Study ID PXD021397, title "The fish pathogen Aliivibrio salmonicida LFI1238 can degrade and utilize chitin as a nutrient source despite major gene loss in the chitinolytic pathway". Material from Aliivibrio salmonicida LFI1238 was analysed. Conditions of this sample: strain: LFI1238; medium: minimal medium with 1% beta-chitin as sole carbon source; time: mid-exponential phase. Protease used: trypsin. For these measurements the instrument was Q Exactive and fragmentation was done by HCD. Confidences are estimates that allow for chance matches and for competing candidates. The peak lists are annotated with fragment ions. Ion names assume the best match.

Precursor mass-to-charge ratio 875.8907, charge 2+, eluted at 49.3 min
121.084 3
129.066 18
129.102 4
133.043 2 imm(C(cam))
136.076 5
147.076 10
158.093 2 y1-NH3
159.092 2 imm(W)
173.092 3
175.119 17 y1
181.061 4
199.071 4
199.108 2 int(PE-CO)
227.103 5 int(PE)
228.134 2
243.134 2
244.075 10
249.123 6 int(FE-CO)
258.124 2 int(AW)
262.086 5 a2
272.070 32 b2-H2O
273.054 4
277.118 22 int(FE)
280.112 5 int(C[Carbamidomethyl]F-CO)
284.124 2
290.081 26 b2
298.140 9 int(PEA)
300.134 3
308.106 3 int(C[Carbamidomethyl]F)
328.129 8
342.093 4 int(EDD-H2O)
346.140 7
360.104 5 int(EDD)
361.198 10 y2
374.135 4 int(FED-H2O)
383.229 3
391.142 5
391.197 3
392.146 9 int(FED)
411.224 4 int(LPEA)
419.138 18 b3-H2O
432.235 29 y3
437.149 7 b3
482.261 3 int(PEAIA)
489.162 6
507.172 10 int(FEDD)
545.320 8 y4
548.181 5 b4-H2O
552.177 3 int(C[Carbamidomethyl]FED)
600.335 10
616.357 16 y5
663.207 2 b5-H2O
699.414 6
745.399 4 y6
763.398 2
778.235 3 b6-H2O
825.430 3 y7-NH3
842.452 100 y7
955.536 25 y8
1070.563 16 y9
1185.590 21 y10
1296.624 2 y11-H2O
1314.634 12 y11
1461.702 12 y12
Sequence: EC[Carbamidomethyl]FEDDLPEAIAWR
Estimated confidence: high
Modifications: carbamidomethylation on C2
Chemical formula: C77H111N19O26S
Theoretical neutral mass: 1749.7668 Da
Explained intensity: 79%
Cleavages seen: 12 of 13
From protein: asparagine synthase (glutamine-hydrolyzing) (asnB, B6EHL2)
Position in protein: 435-448
Order not shown by the fragments: E1-C2